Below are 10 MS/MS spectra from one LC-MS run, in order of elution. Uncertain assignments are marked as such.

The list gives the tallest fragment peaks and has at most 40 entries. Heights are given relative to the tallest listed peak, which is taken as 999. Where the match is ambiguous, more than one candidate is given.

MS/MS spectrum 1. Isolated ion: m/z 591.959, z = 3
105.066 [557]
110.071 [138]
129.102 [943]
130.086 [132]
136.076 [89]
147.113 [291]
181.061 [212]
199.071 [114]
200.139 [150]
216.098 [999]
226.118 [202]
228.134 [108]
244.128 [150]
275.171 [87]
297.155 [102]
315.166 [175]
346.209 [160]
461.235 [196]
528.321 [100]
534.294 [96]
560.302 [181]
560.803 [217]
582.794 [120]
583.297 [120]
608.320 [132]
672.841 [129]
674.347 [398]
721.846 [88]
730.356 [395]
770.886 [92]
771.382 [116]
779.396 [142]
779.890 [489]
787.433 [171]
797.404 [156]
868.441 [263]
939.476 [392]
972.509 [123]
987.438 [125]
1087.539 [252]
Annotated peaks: 147.113 is y_1; 771.382 is y_7; 779.890 is y_15^2+; 216.098 is b_2; 129.102 is y_1-H2O; 130.086 is y_1-NH3; 770.886 is y_15-H2O^2+; 199.071 is b_2-NH3; 228.134 is internal-AGV; 136.076 is imm Y
Possible identities:
- TNAGVFAGREGGYM[Oxidation]TVK: 60%
- something unlisted: 40%

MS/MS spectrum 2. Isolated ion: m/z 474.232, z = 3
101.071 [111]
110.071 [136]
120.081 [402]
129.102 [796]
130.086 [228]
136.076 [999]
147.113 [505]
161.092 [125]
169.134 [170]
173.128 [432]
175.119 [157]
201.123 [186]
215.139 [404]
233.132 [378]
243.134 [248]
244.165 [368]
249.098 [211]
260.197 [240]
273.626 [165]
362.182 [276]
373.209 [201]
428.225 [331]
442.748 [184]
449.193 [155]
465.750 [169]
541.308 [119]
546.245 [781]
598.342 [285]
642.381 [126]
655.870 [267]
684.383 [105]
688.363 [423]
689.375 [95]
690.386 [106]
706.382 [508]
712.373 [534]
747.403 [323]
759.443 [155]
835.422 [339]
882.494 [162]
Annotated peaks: 175.119 is y_1; 449.193 is y_3; 546.245 is y_4; 273.626 is y_4^2+; 428.225 is b_4; 541.308 is b_5; 712.373 is b_7; 684.383 is a_7; 136.076 is imm Y
Possible identities:
- RGVDLGNYPNC[Carbamidomethyl]R: 95%
Calculated monoisotopic mass: 1419.6677 Da; Taxon: Bacteroides intestinalis; Order taken from the database: R1-D4, G6-N7, N10-C11

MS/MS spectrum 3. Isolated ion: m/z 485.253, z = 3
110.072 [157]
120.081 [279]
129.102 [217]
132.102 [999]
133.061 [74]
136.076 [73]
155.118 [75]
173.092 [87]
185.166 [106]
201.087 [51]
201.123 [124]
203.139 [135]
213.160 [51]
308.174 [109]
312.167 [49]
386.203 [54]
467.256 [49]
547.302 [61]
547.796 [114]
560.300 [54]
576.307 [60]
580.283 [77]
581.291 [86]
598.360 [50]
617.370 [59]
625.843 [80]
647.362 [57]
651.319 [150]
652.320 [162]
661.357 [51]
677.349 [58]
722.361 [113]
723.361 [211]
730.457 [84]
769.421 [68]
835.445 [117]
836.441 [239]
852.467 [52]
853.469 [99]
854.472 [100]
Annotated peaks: none
Possible identities: unidentified
Part of the spectrum fits: AVHGTNAALKEVGAL, 3+, precursor 484.27. Ions: 132.102 is y_1; 203.139 is y_2; 308.174 is b_3; 580.283 is b_6; 651.319 is b_7; 722.361 is b_8; 835.445 is b_9

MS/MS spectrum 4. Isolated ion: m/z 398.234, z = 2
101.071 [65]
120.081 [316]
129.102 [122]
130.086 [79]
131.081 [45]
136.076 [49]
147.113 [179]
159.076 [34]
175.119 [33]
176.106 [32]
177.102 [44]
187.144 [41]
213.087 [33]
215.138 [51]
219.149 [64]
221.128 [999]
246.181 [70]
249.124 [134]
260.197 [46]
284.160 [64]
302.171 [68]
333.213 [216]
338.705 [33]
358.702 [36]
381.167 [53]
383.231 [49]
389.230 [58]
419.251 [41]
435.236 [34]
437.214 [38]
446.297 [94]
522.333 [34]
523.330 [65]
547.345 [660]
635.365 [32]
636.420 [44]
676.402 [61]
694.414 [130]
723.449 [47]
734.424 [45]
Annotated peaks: 147.113 is y_1; 246.181 is y_2; 333.213 is y_3; 446.297 is y_4; 547.345 is y_5; 694.414 is y_6; 249.124 is b_2; 129.102 is y_1-H2O; 130.086 is y_1-NH3; 215.138 is y_4-NH3^2+; 676.402 is y_6-H2O; 338.705 is y_6-H2O^2+; 221.128 is a_2; 389.230 is precursor-H2O^2+; 284.160 is internal-TIS-H2O; 302.171 is internal-TIS; 120.081 is imm F
Possible identities:
- TFTISVK: 95%
Calculated monoisotopic mass: 794.4538 Da; Order taken from the database: none

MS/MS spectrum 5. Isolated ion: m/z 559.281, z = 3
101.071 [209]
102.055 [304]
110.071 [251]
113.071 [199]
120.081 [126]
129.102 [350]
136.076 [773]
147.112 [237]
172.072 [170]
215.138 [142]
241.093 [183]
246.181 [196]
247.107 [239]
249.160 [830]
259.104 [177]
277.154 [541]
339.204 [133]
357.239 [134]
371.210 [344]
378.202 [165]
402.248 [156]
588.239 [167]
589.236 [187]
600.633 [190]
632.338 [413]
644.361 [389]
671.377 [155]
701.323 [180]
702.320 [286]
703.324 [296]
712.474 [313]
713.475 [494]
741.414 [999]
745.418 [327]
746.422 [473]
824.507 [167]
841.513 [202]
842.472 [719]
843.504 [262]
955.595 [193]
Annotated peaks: none
Possible identities: no confident match

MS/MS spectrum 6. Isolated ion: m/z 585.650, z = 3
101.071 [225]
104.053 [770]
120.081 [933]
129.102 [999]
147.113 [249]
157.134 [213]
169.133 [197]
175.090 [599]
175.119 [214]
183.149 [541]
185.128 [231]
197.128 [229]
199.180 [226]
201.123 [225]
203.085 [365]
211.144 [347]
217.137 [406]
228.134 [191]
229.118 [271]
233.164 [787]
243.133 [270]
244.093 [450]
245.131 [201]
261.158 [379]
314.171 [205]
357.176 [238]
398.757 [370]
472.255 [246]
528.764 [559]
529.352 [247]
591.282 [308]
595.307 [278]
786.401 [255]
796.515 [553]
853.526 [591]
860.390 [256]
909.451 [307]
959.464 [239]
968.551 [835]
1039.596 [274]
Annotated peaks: none
Possible identities: not identified

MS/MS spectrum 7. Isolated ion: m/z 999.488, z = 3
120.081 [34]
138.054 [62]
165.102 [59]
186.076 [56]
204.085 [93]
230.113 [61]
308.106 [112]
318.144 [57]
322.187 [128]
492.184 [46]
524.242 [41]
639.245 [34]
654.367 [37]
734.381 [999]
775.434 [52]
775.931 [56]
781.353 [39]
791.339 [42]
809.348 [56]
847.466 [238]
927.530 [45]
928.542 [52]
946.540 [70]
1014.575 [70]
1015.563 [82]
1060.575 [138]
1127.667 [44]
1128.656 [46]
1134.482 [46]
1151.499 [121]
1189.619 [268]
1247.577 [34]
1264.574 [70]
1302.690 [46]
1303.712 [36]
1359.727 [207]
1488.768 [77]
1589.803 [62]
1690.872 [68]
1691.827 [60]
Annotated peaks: none
Possible identities: no reliable match
Part of the spectrum fits: FC[Carbamidomethyl]TTEGIENVIPLSDFR, 2+, precursor 999.49. Ions: 308.106 is b_2; 322.187 is y_2; 639.245 is b_5; 734.381 is y_6; 809.348 is b_7; 847.466 is y_7; 946.540 is y_8; 1060.575 is y_9; 1151.499 is b_10; 1189.619 is y_10; 1359.727 is y_12; 1488.768 is y_13; 1690.872 is y_15

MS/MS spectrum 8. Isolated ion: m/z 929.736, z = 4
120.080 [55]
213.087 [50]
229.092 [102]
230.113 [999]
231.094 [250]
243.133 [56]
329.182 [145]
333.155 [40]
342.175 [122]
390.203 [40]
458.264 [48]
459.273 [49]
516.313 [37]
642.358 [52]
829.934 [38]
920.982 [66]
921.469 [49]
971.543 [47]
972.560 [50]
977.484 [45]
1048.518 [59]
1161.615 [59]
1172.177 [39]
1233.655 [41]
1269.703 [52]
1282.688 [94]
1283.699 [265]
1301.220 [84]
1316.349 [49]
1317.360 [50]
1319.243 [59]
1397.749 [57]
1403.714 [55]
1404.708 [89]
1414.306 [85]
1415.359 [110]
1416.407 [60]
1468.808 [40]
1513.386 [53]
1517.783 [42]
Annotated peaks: none
Possible identities: not identified

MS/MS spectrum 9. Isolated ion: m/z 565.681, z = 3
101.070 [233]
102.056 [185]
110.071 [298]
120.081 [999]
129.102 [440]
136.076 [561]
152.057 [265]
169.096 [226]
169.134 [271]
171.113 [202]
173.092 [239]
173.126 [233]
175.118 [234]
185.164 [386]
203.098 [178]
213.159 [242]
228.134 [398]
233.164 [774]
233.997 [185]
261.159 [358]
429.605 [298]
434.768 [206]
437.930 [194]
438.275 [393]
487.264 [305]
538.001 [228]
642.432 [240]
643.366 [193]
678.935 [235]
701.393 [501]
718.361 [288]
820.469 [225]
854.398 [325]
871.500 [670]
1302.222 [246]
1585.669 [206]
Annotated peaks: none
Possible identities: unknown

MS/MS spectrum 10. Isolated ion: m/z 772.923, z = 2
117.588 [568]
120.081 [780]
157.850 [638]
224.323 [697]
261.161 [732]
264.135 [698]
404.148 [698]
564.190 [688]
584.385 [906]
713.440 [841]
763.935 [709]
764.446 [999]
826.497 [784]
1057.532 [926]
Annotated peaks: 1057.532 is y_8; 261.161 is b_2; 120.081 is imm F
Possible identities:
- FLRAYSYWGLIR: 40%
- something unlisted: 60%

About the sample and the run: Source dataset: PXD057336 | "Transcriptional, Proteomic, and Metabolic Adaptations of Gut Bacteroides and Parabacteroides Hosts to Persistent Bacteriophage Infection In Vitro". The proteins had been digested by trypsin. Mass spectrometer Orbitrap Exploris 480, fragmentation HCD.